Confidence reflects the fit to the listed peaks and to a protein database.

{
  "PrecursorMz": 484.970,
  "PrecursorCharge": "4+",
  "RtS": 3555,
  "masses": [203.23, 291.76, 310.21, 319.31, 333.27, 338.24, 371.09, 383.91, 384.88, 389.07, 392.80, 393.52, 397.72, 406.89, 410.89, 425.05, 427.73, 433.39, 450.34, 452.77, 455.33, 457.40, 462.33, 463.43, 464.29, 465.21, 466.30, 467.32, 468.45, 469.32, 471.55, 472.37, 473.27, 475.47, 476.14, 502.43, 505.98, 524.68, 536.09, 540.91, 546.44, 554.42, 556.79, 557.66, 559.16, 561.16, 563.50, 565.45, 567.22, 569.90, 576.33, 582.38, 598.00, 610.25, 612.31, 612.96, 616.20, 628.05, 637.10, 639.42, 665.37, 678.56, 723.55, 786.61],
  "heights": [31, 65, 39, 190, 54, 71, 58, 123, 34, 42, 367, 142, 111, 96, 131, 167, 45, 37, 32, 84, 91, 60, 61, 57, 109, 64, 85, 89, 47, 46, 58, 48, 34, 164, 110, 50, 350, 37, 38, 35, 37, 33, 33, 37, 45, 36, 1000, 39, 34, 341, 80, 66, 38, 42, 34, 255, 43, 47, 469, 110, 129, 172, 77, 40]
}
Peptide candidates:
- TERDYFDSHFGPFYR, almost certain
Chemical formula: C90H117N23O26
Cleavages seen: 10 of 14
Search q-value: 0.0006
Matched peaks: [(338.24, "y2"), (406.89, "b6^2"), (425.05, "y10^3"), (452.77, "b11^3"), (455.33, "b7-H2O^2"), (462.33, "y7^2"), (464.29, "b7^2"), (467.32, "y3-H2O"), (505.98, "y8^2"), (563.50, "y9^2"), (569.90, "y13^3"), (576.33, "b9^2"), (582.38, "y4"), (612.96, "y14^3"), (637.10, "y10^2"), (639.42, "y5"), (665.37, "b5"), (678.56, "b11^2")]

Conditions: This sample is of Magallana gigas origin. Recorded for this sample: material: gill mitochondria. Enzyme used for proteolysis: trypsin. Fragmented using CID. Fragment m/z values are accurate only to about 0.5.